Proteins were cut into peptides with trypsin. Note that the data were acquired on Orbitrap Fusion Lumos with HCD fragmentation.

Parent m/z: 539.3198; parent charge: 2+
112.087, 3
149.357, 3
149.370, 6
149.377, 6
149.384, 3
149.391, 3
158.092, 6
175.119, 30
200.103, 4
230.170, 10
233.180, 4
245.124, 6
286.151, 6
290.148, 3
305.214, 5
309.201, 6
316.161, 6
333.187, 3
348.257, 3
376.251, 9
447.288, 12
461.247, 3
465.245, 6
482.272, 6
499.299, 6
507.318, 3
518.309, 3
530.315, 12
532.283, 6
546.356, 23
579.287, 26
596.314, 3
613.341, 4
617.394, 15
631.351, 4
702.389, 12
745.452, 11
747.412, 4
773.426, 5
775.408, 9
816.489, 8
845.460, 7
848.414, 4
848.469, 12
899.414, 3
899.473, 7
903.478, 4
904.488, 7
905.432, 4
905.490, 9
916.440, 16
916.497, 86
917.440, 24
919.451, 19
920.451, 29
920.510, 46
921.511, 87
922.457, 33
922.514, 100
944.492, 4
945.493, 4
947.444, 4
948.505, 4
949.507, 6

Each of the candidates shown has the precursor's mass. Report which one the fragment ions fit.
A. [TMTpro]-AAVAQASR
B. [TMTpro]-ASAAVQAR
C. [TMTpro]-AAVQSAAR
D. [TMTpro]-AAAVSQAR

Option A: [TMTpro]-AAVAQASR. Matched b and y ions stand at 12 for A, 3 for B, 7 for C and 7 for D.

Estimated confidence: firm, 99%
Assigned peaks: y1 = 175.12 | y3 = 333.19 | y4 = 461.25 | y5 = 532.28 | y6 = 631.35 | y7 = 702.39 | b1 = 376.25 | b2 = 447.29 | b3 = 546.36 | b4 = 617.39 | b5 = 745.45 | b6 = 816.49 | y1-NH3 = 158.09 | y2-NH3 = 245.12 | y3-NH3 = 316.16 | y6-H2O = 613.34 | a1 = 348.26 | parent-H2O++ = 530.32 | imm. R-NH3 = 112.09 | intact tag = 305.21